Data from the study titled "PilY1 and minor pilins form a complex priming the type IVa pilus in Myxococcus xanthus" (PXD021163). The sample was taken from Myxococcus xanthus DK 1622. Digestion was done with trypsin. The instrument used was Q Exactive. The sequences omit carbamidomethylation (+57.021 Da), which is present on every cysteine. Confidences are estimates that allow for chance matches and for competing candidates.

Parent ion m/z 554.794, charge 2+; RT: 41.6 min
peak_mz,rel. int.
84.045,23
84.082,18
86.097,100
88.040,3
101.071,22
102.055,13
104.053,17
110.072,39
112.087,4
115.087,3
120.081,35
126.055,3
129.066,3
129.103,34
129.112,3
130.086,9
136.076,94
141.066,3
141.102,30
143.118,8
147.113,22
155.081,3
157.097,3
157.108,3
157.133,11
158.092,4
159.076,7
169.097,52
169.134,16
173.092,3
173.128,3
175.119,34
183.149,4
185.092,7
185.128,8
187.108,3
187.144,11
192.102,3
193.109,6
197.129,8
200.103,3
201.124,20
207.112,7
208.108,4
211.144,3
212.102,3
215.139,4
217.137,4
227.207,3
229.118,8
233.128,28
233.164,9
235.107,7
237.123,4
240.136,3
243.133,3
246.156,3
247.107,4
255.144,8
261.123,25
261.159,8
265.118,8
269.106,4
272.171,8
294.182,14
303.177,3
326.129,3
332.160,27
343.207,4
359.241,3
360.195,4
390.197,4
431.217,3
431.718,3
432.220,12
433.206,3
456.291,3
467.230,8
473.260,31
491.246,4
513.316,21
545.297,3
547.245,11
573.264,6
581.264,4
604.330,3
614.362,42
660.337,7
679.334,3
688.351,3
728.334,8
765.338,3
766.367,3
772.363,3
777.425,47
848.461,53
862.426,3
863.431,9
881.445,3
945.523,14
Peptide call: YPAYTGLAPR
Match confidence: 99%
PTMs: none
Theoretical neutral mass: 1107.5713 Da
Matched intensity: 56%
Bonds covered: 9 of 9
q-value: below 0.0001
Organism: Myxococcus xanthus
Order not fixed by the main ion series: none
Assigned peaks:
- Imm-L/I, 86.097
- Imm-Y, 136.076
- y8, 848.461
- int PA, 169.097
- y7, 777.425
- y6, 614.362
- y1, 175.119
- y9^2, 473.260
- int PA-28, 141.102
- a2, 233.128
- b3, 332.160
- b2, 261.123
- y5, 513.316
- y9, 945.523
- int LA-28, 157.133
- y2, 272.171
- int LA, 185.128
- y2-17, 255.144
- int YT, 265.118
- int AY-28, 207.112
- int TG, 159.076
- int AY, 235.107
- y3, 343.207
- int YT-28, 237.123
- int YT-18, 247.107
- y1-17, 158.092
- Imm-R-17, 112.087
- y1-18, 157.108
- Imm-R, 129.112
- y4, 456.291
- int TG-18, 141.066
- int PAYT, 433.206